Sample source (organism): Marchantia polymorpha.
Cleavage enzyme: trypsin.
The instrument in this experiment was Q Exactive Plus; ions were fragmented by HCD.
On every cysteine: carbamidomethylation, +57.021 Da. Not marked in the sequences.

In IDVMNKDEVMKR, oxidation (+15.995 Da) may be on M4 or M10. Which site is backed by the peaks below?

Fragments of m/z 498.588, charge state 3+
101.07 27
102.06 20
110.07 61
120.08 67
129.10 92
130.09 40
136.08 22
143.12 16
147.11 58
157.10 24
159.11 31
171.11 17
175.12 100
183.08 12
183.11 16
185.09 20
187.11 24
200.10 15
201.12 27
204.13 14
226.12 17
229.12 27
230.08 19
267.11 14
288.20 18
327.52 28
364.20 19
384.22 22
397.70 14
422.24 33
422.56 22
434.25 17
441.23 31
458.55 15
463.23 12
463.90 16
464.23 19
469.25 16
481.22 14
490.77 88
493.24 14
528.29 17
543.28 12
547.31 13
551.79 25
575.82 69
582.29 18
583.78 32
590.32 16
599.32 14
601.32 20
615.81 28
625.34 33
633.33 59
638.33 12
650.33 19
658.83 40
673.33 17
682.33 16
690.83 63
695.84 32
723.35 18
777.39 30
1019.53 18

It is M4, and not M10, that fits y3 at 434.25, y6 at 777.39 and y8 at 1019.53. The site is M4: IDVM[Oxidation]NKDEVMKR.

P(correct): 0.99
Annotated peaks: imm E = 102.06, y1 = 175.12, a2 = 201.12, b2 = 229.12, y3 = 434.25, b8(2+) = 481.22, y9-CH4SO(2+) = 551.79, y9(2+) = 583.78, y10-CH4SO(2+) = 601.32, y10(2+) = 633.33, y11-CH4SO(2+) = 658.83, y11-NH3(2+) = 682.33, y11(2+) = 690.83, y6 = 777.39, y8 = 1019.53